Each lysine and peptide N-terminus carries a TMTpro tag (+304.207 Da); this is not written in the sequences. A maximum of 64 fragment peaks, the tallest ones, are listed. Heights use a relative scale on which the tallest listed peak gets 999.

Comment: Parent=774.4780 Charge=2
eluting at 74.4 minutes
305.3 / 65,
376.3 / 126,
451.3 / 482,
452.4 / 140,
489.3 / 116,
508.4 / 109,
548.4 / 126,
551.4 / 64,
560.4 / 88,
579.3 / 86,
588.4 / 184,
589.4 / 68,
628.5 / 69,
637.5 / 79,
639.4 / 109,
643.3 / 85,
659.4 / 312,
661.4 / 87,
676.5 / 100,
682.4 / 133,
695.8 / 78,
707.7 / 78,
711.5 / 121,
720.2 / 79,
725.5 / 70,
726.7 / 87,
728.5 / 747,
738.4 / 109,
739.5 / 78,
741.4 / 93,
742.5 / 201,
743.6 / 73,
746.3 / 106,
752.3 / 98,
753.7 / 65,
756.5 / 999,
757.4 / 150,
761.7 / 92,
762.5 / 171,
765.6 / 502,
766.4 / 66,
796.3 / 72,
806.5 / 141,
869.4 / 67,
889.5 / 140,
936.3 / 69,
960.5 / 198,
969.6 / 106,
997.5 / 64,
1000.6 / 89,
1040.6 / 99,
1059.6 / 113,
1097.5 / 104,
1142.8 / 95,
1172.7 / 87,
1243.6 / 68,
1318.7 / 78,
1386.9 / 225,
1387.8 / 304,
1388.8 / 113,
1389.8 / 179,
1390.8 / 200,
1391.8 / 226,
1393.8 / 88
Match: ALVAFYQK
Confidence: high, 99%
PTMs: only the fixed ones
Formula: C62[13C]14H120N12[15N]4O17
Error: +3.0 ppm
Observed mass: 1546.941 Da
Order not fixed by the main ion series: none
Matched peaks:
451.3	y1
579.3	y2
742.5	y3
889.5	y4
960.5	y5
1059.6	y6
1172.7	y7
376.3	b1
489.3	b2
588.4	b3
659.4	b4
806.5	b5
969.6	b6
1097.5	b7
725.5	y3-NH3
560.4	a3
765.6	precursor-H2O 2+
452.4	y1 M+1
589.4	b3 M+1
743.6	y3 M+1

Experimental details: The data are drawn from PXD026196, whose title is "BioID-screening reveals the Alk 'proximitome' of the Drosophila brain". Biological source: Drosophila melanogaster. Experimental condition: material: larval brain; extract: streptavidin pull-down of biotinylated proteins. Proteolysis: trypsin. Tandem mass spectra were obtained on Orbitrap Fusion Lumos by means of CID fragmentation. Fragments were measured at unit resolution, so match them within 0.5 m/z.